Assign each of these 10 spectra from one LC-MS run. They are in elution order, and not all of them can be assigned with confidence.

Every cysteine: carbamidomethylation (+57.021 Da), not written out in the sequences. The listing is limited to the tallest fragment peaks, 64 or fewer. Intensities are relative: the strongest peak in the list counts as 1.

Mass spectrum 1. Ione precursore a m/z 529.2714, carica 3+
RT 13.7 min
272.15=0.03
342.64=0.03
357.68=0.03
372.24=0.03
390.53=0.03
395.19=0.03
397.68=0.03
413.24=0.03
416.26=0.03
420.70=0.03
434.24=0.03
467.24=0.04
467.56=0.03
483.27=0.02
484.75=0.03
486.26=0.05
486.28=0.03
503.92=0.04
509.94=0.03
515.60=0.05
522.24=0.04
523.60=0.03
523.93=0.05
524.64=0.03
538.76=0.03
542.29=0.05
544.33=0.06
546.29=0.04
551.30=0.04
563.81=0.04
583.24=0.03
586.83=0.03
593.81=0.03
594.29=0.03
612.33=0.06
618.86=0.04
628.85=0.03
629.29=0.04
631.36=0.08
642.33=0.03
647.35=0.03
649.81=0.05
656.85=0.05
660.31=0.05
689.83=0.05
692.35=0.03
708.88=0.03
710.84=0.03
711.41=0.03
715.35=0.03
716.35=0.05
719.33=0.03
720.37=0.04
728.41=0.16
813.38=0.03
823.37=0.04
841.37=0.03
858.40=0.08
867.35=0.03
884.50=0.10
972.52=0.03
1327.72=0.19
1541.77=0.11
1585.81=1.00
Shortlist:
#1 EEARTDRPSQQLR: very strong, 99%
Molecular formula: C63H108N24O24; Cleavages seen: 9 of 12
Marked peaks:
416.26,y3
544.33,y4
631.36,y5
728.41,y6
884.50,y7
628.85,y10++
1327.72,y11
486.26,y12+++
858.40,b7
649.81,b11++
434.24,y7-NH3++
542.29,y9-NH3++
720.37,y12-NH3++
841.37,b7-NH3
420.70,b7-H2O++
523.60,p-NH3+++
1585.81,p

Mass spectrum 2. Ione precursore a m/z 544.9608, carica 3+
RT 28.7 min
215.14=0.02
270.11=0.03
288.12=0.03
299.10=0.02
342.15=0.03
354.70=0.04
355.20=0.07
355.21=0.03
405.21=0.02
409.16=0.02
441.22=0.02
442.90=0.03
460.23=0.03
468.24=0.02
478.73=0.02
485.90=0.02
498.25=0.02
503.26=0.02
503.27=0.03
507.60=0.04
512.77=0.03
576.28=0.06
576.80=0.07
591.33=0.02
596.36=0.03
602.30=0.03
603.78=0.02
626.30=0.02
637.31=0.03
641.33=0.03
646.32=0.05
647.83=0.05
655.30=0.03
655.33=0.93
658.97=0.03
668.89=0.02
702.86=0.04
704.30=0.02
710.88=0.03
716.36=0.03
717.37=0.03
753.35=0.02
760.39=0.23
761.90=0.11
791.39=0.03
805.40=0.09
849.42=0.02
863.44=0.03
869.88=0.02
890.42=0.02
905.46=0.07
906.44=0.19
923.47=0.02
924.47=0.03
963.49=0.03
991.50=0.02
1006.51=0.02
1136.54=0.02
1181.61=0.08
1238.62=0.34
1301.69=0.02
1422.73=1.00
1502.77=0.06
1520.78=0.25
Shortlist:
#1 LPIASEVTDVNRYR: strong, 90%
Molecular formula: C71H117N21O23; Cleavages seen: 6 of 13
Marked peaks:
923.47,y7
576.28,y9++
1238.62,y10
655.33,y11++
1422.73,y12
760.39,y13++
805.40,y6-NH3
905.46,y7-H2O
906.44,y7-NH3
503.26,y8-NH3++
646.32,y11-H2O++
702.86,y12-H2O++
1502.77,y13-NH3
288.12,int(ASE)
498.25,int(PIASE)

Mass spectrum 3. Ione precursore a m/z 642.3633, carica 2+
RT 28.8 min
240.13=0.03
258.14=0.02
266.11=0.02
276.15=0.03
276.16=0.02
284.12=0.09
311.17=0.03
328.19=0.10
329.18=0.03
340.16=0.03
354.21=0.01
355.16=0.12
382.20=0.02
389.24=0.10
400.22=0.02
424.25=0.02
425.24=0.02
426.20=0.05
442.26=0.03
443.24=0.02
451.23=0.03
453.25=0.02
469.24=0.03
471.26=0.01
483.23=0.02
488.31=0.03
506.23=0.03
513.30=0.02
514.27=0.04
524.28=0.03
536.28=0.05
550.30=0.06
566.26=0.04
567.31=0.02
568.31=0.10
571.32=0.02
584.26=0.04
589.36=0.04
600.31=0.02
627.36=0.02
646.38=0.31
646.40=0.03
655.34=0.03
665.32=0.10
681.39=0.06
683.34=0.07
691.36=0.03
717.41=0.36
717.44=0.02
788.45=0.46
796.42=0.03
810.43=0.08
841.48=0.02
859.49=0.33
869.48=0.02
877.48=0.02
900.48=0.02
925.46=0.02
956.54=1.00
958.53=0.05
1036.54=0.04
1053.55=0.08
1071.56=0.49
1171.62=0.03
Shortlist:
#1 LVDPAAAGTVIEK: very strong, 99%
Molecular formula: C57H98N14O19; Cleavages seen: 10 of 12
Marked peaks:
276.15,y2
389.24,y3
488.31,y4
589.36,y5
646.38,y6
717.41,y7
788.45,y8
859.49,y9
956.54,y10
1071.56,y11
536.28,y11++
328.19,b3
425.24,b4
567.31,b6
796.42,b9
258.14,y2-H2O
841.48,y9-H2O
1053.55,y11-H2O
877.48,b10-H2O
240.13,int(PAA)
284.12,int(DPA)
311.17,int(PAAA)
329.18,int(AGTV)
469.24,int(PAAAGT)

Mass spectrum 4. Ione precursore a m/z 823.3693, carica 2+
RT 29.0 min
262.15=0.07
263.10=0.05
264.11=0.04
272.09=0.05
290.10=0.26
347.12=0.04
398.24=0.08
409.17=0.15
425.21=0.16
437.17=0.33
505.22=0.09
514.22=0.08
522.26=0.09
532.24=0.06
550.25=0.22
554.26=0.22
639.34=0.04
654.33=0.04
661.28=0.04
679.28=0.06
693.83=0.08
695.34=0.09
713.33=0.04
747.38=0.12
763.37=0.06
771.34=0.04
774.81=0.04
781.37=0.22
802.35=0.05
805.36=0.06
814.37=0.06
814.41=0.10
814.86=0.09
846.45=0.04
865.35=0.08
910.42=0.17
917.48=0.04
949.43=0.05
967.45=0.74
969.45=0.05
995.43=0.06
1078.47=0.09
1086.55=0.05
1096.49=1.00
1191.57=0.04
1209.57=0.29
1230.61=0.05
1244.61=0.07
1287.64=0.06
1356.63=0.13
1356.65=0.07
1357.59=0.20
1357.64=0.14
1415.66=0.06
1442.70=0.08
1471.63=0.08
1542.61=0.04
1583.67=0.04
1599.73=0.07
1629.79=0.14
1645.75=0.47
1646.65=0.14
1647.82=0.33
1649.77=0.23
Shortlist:
#1 SSDFLEGEQVEYSR: very strong, 99%
Molecular formula: C70H104N18O28; Cleavages seen: 10 of 13
Marked peaks:
262.15,y2
425.21,y3
554.26,y4
781.37,y6
910.42,y7
967.45,y8
1096.49,y9
1209.57,y10
1356.65,y11
290.10,b3
437.17,b4
550.25,b5
679.28,b6
865.35,b8
1471.63,b13
763.37,y6-H2O
949.43,y8-H2O
1078.47,y9-H2O
1191.57,y10-H2O
771.34,y13-NH3++
272.09,b3-H2O
532.24,b5-H2O
661.28,b6-H2O
522.26,a5
814.37,p-H2O++
814.86,p-NH3++
263.10,int(DF)
505.22,int(DFLE)

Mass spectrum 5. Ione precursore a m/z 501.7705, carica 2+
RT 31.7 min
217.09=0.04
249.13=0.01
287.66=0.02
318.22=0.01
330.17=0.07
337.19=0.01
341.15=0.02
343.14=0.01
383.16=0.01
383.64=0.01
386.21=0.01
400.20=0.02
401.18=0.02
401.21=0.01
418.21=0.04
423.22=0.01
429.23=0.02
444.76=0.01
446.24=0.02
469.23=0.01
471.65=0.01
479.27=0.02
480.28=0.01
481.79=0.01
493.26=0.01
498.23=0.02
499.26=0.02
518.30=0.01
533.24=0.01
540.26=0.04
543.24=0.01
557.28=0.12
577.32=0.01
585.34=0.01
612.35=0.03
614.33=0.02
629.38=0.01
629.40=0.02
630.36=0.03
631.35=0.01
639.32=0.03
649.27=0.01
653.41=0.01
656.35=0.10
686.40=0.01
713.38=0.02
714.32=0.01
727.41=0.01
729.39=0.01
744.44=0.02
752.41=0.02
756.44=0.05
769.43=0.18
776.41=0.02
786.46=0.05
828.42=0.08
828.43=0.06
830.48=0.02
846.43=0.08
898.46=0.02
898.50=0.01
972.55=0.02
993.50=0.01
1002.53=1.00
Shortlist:
#1 SELVRQDR: very strong, 99%
Molecular formula: C40H71N15O15; Cleavages seen: 6 of 7
Marked peaks:
418.21,y3
287.66,y4++
337.19,y5++
786.46,y6
217.09,b2
330.17,b3
429.23,b4
585.34,b5
713.38,b6
828.42,b7
400.20,y3-H2O
401.18,y3-NH3
557.28,y4-NH3
656.35,y5-NH3
769.43,y6-NH3
898.46,y7-NH3
493.26,p-NH3++
1002.53,p
499.26,int(VRQD)

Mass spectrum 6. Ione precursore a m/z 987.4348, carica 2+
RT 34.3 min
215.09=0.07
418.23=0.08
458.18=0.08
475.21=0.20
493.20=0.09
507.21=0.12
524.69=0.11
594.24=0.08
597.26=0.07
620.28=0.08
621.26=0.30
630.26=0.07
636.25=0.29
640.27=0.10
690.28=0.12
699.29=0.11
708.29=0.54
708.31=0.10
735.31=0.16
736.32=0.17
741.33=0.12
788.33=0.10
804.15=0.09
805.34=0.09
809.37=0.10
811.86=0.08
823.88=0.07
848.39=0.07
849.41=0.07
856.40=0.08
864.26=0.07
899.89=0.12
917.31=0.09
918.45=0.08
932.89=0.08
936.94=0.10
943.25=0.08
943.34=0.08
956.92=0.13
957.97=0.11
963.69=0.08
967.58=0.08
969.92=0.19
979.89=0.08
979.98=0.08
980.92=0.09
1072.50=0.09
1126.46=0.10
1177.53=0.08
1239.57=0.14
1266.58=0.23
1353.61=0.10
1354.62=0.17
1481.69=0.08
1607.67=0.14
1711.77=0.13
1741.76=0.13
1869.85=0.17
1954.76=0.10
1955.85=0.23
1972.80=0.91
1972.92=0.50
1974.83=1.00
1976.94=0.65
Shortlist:
#1 GGQSYQSPGTYLVEGDASSA: strong, 90%
Molecular formula: C83H124N22O34; Cleavages seen: 8 of 19
Marked peaks:
507.21,y6
636.25,y7
735.31,y8
848.39,y9
1266.58,y13
1353.61,y14
1481.69,y15
493.20,b5
621.26,b6
708.29,b7
805.34,b8
1126.46,b11
1239.57,b12
690.28,b7-H2O
788.33,b8-NH3

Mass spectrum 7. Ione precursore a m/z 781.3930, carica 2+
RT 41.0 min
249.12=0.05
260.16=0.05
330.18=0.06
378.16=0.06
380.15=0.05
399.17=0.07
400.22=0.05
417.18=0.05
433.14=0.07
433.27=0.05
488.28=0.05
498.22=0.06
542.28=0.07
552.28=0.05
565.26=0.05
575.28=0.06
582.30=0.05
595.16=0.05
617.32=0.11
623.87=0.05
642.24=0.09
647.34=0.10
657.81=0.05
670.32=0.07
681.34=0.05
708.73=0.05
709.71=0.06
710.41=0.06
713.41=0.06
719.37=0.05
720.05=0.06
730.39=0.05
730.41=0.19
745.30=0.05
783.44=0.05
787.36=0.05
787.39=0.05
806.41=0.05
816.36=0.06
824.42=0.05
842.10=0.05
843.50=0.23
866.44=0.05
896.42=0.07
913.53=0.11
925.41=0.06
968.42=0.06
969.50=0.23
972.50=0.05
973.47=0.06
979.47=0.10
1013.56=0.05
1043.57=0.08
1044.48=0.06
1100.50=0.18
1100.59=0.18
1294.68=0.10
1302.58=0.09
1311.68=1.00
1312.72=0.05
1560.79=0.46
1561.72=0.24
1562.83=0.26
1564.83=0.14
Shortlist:
#1 SYPNGEALLEEALR: very strong, 99%
Molecular formula: C68H108N18O24; Cleavages seen: 7 of 13
Marked peaks:
488.28,y4
617.32,y5
730.41,y6
843.50,y7
1043.57,y9
1100.59,y10
1311.68,y12
542.28,y10-NH3++
1294.68,y12-NH3
647.34,y12-H2O++

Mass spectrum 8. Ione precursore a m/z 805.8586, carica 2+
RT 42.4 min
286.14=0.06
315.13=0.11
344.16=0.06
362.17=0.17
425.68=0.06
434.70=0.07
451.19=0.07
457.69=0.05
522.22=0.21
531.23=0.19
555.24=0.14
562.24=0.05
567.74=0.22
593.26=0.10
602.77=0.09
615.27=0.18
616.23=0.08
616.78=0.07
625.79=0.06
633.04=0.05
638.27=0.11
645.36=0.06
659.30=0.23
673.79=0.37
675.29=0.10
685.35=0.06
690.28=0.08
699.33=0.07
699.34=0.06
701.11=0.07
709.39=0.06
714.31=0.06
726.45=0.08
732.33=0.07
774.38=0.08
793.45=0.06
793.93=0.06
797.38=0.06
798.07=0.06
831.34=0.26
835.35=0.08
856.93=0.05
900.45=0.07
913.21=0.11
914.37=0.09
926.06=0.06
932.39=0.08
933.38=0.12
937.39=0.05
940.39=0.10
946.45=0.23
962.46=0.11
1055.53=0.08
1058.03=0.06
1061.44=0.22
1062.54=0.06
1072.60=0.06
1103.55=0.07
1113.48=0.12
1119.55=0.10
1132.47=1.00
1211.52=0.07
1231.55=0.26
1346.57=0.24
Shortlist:
#1 LNYSGEGNEPVERM[Oxidation]: very weak, 25%
Marked peaks:
451.19,y3
835.35,b8
1061.44,b10

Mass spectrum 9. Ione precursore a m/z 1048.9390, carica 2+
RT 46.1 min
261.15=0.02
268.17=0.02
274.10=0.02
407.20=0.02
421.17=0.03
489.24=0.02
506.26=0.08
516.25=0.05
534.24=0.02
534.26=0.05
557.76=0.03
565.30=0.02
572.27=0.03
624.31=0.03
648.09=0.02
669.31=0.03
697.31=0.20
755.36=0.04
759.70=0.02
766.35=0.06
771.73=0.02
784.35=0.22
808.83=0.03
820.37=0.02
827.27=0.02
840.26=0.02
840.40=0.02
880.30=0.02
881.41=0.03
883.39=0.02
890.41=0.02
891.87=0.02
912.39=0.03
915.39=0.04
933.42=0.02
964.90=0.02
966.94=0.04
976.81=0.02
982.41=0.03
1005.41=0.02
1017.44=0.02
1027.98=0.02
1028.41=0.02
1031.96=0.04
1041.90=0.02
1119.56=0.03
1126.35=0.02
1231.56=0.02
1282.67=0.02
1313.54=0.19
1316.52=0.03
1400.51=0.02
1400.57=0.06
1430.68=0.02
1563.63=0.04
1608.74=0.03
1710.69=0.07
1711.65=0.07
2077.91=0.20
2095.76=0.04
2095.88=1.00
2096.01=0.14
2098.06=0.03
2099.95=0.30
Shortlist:
#1 SADLFYSPDGEM[Oxidation]FDVMEK: strong, 95%
Molecular formula: C92H133N19O33S2; Cleavages seen: 9 of 17
Marked peaks:
407.20,y3
506.26,y4
915.39,y7
1313.54,y11
1400.57,y12
1563.63,y13
1710.69,y14
912.39,y15++
274.10,b3
534.26,b5
697.31,b6
784.35,b7
881.41,b8
489.24,y4-NH3
516.25,b5-H2O
766.35,b7-H2O

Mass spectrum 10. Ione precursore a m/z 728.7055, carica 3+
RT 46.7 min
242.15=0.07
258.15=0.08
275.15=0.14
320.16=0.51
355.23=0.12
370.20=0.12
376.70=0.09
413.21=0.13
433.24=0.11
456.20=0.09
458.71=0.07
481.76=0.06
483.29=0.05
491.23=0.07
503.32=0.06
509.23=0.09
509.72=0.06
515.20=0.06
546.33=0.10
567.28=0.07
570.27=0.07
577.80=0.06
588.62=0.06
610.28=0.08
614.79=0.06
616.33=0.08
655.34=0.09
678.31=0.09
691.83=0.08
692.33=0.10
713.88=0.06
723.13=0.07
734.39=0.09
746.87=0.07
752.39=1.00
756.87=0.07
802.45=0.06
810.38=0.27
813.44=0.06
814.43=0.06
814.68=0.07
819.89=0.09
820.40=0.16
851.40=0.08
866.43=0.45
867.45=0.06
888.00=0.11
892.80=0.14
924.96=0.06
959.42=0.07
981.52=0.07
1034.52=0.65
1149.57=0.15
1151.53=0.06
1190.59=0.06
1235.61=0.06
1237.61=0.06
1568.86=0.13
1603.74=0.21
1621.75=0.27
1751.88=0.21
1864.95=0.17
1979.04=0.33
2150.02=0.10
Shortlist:
#1 [Carbamyl]-YLLLQQFSNPANPEIHEK: strong, 85%
Molecular formula: C99H150N26O30; Cleavages seen: 10 of 17
Marked peaks:
413.21,y3
655.34,y5
752.39,y6
376.70,y6++
866.43,y7
1034.52,y9
1235.61,y11
691.83,y12++
819.89,y14++
1751.88,y15
1864.95,y16
320.16,b2
433.24,b3
546.33,b4
802.45,b6
258.15,y2-H2O
734.39,y6-H2O
746.87,y13-H2O++
1621.75,y14-NH3
355.23,int(LLQ)
483.29,int(LLQQ)
509.23,int(EIHE)
692.33,y12++ iso1

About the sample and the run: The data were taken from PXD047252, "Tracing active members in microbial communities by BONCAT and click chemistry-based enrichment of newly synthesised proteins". Species in the dataset: Saccharomyces cerevisiae and Escherichia coli str. K-12 substr. W3110. Experimental condition: extract: newly synthesised protein eluate (amino acid-blocked streptavidin beads). Proteolysis was carried out with trypsin. Instrument used: Bruker Daltonics timsTOF series.